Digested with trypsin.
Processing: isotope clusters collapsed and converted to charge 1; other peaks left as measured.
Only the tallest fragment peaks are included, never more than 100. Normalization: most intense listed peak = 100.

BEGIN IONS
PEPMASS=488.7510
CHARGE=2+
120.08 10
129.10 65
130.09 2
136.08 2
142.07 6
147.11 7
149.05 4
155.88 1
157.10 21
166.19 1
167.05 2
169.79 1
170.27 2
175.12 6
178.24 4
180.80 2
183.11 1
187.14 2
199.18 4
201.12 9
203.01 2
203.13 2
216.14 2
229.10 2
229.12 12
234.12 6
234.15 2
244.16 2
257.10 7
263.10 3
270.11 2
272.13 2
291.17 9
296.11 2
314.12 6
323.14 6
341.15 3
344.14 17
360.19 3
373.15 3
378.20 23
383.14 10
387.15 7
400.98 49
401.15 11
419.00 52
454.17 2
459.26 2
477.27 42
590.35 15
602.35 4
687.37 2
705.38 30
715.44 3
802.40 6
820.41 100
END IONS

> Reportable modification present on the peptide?
Yes, it has carbamylation on the N-terminus.

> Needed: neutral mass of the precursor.
975.487 Da. Working: subtract the proton mass 1.00728 from the m/z, then multiply by 2.

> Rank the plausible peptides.
[Carbamyl]-IDDIVSGSK 85%

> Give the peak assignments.
y8 820.41
a1 129.10
y5 477.27
y7 705.38
y4 378.20
b1 157.10
internal-DDI 344.14
y6 590.35
internal-DI 229.12
y3 291.17
internal-DI-CO 201.12
b3 387.15
y1 147.11
y8-H2O 802.40
y4-H2O 360.19
y7-H2O 687.37
y2 234.15
y1-NH3 130.09
y2-H2O 216.14
b2 272.13

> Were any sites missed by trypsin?
No, none.

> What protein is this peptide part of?
T-complex protein 1 subunit gamma (LOC118274007, A0A2H1VVJ7, Spodoptera frugiperda), residues 514 to 522 (other genes whose proteins hold it: 1).

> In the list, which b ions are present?
b1, b2 and b3.